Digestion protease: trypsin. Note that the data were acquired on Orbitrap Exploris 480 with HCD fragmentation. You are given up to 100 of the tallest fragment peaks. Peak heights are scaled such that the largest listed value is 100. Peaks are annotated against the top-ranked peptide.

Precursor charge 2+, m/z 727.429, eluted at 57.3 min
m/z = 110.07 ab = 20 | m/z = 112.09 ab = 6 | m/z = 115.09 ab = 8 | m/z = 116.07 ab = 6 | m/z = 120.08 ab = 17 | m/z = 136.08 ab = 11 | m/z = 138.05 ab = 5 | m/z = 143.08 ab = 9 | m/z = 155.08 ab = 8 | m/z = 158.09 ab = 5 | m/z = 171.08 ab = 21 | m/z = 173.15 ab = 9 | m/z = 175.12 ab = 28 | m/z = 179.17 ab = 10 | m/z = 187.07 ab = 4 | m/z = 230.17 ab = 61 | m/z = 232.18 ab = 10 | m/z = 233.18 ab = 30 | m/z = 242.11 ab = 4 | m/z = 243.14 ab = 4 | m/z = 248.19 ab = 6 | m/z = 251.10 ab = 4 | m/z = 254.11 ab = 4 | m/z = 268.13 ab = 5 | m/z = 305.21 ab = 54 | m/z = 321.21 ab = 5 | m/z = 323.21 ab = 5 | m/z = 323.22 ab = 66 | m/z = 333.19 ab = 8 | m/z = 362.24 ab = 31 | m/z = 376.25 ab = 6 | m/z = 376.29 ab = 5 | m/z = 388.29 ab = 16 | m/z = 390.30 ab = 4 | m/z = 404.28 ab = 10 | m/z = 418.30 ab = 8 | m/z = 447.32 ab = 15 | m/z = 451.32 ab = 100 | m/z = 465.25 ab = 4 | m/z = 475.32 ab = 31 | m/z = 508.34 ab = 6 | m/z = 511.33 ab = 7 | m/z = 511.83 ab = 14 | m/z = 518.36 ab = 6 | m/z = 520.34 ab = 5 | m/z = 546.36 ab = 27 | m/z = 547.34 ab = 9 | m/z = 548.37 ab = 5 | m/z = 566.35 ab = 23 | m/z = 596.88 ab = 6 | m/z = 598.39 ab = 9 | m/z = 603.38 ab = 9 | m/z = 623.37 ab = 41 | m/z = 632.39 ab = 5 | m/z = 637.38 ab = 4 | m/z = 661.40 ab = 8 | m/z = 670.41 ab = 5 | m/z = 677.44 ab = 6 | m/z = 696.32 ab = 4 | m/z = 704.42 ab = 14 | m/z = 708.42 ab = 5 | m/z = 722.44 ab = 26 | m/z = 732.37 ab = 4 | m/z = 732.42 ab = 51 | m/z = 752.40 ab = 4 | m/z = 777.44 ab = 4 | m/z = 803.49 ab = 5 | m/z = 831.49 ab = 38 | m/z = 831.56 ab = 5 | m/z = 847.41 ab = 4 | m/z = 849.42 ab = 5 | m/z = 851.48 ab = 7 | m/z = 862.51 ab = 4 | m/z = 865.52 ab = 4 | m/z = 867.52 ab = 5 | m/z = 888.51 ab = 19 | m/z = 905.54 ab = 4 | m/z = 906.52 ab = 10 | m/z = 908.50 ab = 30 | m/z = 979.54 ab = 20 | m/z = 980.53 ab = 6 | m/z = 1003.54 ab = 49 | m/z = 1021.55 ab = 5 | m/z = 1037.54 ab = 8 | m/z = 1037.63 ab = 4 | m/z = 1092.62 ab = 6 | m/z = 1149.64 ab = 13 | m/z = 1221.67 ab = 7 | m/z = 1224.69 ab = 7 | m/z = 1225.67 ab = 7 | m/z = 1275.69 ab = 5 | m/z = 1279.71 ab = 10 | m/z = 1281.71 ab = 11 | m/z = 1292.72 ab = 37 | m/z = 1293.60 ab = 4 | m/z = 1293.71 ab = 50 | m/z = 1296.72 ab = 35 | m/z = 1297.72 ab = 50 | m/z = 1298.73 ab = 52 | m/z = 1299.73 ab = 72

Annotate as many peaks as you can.
305.21 = tag ion; 362.24 = b1; 447.32 = a2; 451.32 = y1; 475.32 = b2; 518.36 = a3; 546.36 = b3; 566.35 = y2; 603.38 = b4; 623.37 = y3; 704.42 = y4-H2O; 722.44 = y4; 732.42 = b5; 803.49 = a6; 831.49 = b6; 851.48 = y5; 888.51 = b7; 908.50 = y6; 979.54 = y7; 1003.54 = b8; 1092.62 = y8

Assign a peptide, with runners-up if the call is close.
[TMTpro]-GLAGEVGN[Deamidated]K[TMTpro], 99%

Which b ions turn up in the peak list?
b1, b2, b3, b4, b5, b6, b7 and b8.